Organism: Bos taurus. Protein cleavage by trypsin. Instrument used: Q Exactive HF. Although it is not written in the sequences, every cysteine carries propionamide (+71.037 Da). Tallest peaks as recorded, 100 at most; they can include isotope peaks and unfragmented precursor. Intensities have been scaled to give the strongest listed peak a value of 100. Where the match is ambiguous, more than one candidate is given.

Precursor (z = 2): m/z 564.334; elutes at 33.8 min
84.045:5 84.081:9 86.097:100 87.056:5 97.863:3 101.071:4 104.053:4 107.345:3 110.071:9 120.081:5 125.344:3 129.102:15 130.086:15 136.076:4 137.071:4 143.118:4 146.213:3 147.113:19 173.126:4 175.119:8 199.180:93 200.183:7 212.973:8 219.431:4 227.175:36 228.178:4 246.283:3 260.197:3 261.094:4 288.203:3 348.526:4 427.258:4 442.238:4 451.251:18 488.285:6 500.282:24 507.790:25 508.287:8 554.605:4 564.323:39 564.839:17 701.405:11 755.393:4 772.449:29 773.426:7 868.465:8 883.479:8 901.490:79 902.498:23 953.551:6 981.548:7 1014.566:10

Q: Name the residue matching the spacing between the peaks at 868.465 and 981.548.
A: Subtraction gives 113.083, which matches the residue mass of leucine or isoleucine (L/I) (113.084).

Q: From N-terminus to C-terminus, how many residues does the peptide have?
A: Residue count: 10.

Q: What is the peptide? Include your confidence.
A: LLEAGRPMIK
Confidence in the match: 99%

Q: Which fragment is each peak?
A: 84.045 = imm. E-H2O; 84.081 = imm. K-NH3; 86.097 = imm. L/I; 104.053 = imm. M; 129.102 = y(1)-H2O; 130.086 = y(1)-NH3; 147.113 = y(1); 199.180 = a(2); 200.183 = a(2) M+1; 227.175 = b(2); 228.178 = b(2) M+1; 260.197 = y(2); 427.258 = b(4); 442.238 = y(8)-H2O^2; 451.251 = y(8)^2; 488.285 = y(4); 507.790 = y(9)^2; 701.405 = y(6); 772.449 = y(7); 868.465 = b(8); 883.479 = y(8)-H2O; 901.490 = y(8); 902.498 = y(8) M+1; 953.551 = a(9); 981.548 = b(9); 1014.566 = y(9)

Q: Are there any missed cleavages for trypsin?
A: None.

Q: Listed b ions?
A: b2, b4, b8 and b9.

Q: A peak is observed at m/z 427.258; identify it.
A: Ion b(4) is the peak at m/z 427.258: the first 4 residues (LLEA), charge 1+.